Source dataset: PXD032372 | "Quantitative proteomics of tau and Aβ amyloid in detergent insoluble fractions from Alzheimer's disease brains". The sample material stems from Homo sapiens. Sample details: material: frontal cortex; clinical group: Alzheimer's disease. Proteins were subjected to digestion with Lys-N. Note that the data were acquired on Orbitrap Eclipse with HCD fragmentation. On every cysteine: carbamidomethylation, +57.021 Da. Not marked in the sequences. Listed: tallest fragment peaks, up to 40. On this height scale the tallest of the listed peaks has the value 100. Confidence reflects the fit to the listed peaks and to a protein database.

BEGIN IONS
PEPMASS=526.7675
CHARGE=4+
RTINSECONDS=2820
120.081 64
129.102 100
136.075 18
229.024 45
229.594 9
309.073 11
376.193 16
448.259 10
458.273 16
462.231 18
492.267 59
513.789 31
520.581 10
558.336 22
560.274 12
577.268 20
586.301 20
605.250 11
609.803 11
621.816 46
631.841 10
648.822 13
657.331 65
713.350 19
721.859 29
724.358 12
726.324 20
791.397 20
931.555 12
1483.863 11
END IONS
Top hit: KFADLSEAANRNNDALRQA
Confidence: 90%
Theoretical neutral mass: 2103.0457 Da | Explained intensity: 41% | Bond coverage: 6 of 18 | Observed mass: 2103.041 Da | Residues whose order the peaks leave open: K1-D4, L5-S6, N10-D14, A15-A19
Fragment annotation:
m/z 120.081: immonium F
m/z 462.231: b4+
m/z 558.336: y5+
m/z 586.301: y10++
m/z 621.816: y11++
m/z 648.822: y12-NH3++
m/z 657.331: y12++
m/z 713.350: y13-NH3++
m/z 721.859: y13++
m/z 791.397: b7+